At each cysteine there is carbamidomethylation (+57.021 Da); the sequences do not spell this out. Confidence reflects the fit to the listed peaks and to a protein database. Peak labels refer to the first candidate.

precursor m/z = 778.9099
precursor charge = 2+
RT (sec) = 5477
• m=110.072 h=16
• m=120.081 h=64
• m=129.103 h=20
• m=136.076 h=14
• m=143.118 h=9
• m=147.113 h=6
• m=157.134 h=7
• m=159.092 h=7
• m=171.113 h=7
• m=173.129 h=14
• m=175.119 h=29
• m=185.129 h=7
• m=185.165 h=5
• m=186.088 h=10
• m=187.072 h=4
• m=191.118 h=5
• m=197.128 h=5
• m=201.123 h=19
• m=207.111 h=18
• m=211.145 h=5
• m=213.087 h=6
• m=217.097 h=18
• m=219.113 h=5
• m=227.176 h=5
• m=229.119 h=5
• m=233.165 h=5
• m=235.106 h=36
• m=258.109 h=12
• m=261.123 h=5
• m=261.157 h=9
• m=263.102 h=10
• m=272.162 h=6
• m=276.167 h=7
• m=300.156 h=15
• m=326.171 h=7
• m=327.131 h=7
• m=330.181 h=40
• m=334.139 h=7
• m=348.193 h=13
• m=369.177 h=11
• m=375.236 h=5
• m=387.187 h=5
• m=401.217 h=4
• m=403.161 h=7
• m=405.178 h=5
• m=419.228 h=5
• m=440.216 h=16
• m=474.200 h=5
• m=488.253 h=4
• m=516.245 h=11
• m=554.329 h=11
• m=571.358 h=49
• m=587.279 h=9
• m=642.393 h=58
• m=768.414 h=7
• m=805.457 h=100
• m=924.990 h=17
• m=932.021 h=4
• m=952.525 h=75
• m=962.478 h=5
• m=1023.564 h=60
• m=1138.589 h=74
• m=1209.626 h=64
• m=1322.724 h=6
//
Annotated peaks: 175.119 [y1]; 276.167 [y2]; 375.236 [y3]; 571.358 [y5]; 642.393 [y6]; 805.457 [y7]; 952.525 [y8]; 1023.564 [y9]; 1138.589 [y10]; 1209.626 [y11]; 235.106 [b2]; 348.193 [b3]; 419.228 [b4]; 554.329 [y5-NH3]; 217.097 [b2-H2O]; 330.181 [b3-H2O]; 401.217 [b4-H2O]; 516.245 [b5-H2O]; 587.279 [b6-H2O]; 207.111 [a2]; 157.134 [IA-CO internal]; 173.129 [SI-CO internal]; 185.129 [IA internal]; 187.072 [AD internal]; 191.118 [AF-CO internal]; 197.128 [PV internal]; 201.123 [SI internal]; 219.113 [AF internal]; 258.109 [ADA internal]; 272.162 [SIA internal]; 300.156 [IAD internal]; 334.139 [DAF internal]; 387.187 [SIAD internal]; 405.178 [ADAF internal]; 120.081 [F immonium]; 136.076 [Y immonium]
Peptide matches:
1) FSIADAFYAPVVTR | 99%
PTMs: none
Chemical formula: C74H109N17O20
Mass error: +1.1 ppm
Explained intensity: 79%
Bonds covered: 11 of 13
Order not shown by the fragments: F1-S2, P10-V11

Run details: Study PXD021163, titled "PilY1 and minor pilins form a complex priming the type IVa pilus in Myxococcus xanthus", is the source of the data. This sample is of Myxococcus xanthus DK 1622 origin. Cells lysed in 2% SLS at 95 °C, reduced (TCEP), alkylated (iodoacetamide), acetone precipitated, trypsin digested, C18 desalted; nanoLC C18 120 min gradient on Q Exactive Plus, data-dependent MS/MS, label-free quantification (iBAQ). Recorded for this sample: strain: DK1622 derivative. Digested with trypsin.